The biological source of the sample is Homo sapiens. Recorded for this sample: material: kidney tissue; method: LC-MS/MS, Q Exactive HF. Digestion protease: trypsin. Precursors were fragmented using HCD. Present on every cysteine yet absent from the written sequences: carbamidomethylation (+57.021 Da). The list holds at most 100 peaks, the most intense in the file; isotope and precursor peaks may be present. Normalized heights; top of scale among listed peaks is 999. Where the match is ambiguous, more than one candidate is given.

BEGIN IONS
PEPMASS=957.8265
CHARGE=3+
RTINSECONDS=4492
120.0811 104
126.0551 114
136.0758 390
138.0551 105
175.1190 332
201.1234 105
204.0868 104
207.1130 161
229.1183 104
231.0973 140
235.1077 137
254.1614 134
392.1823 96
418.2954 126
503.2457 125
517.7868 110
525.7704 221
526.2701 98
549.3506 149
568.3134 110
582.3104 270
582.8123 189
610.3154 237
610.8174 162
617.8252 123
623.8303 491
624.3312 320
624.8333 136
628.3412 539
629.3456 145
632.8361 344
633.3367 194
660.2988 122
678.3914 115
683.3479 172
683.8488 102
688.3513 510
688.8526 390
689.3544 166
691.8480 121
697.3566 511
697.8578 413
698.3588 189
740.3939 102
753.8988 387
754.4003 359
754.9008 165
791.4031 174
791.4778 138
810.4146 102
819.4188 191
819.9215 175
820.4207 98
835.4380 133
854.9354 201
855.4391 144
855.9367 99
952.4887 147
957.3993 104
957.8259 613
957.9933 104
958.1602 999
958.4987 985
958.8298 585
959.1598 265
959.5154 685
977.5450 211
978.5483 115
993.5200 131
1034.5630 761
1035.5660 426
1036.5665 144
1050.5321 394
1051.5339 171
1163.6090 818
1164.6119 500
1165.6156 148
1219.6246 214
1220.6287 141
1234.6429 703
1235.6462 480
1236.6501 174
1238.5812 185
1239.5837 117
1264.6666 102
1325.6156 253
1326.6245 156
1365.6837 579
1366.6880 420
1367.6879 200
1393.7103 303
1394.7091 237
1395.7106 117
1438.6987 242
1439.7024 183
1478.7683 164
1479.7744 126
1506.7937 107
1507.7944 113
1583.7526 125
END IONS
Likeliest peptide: RPPPSSVNTGGITEIMAEGGELEFVKR
Confidence: near certain
Precursor error: -0.7 ppm
Matched intensity: 75%
Protein: RNA N(6)-adenosine-methyltransferase METTL16 (METTL16, Q86W50)
Residues: 204-230
Fragment matches: 120.0811 (Imm-F), 175.1190 (y1), 231.0973 (int. TE), 254.1614 (b2), 517.7868 (y9++), 525.7704 (b11++), 526.2701 (b11++ M+1), 549.3506 (y4), 582.3104 (b12++), 582.8123 (b12++ M+1), 617.8252 (y11++), 623.8303 (b13-H2O++), 624.3312 (b13-H2O++ M+1), 624.8333 (b13-H2O++ M+2), 632.8361 (b13++), 633.3367 (b13++ M+1), 678.3914 (y5), 683.3479 (y12++), 683.8488 (y12++ M+1), 688.3513 (b14-H2O++), 688.8526 (b14-H2O++ M+1), 689.3544 (b14-H2O++ M+2), 697.3566 (b14++), 697.8578 (b14++ M+1), 698.3588 (b14++ M+2), 753.8988 (b15++), 754.4003 (b15++ M+1), 754.9008 (b15++ M+2), 791.4778 (y6), 810.4146 (b16-H2O++), 819.4188 (b16++), 819.9215 (b16++ M+1), 820.4207 (b16++ M+2), 835.4380 (b8), 854.9354 (b17++), 855.4391 (b17++ M+1), 855.9367 (b17++ M+2), 957.8259 (parent+++), 958.1602 (parent+++ M+1), 958.4987 (parent+++ M+2), 958.8298 (parent+++ M+3), 977.5450 (y8), 978.5483 (y8 M+1), 993.5200 (b10), 1034.5630 (y9), 1035.5660 (y9 M+1), 1036.5665 (y9 M+2), 1050.5321 (b11), 1051.5339 (b11 M+1), 1163.6090 (b12), 1164.6119 (b12 M+1), 1165.6156 (b12 M+2), 1234.6429 (y11), 1235.6462 (y11 M+1), 1236.6501 (y11 M+2), 1264.6666 (b13), 1365.6837 (y12), 1366.6880 (y12 M+1), 1367.6879 (y12 M+2), 1393.7103 (b14), 1394.7091 (b14 M+1), 1395.7106 (b14 M+2), 1478.7683 (y13), 1479.7744 (y13 M+1), 1506.7937 (b15), 1507.7944 (b15 M+1)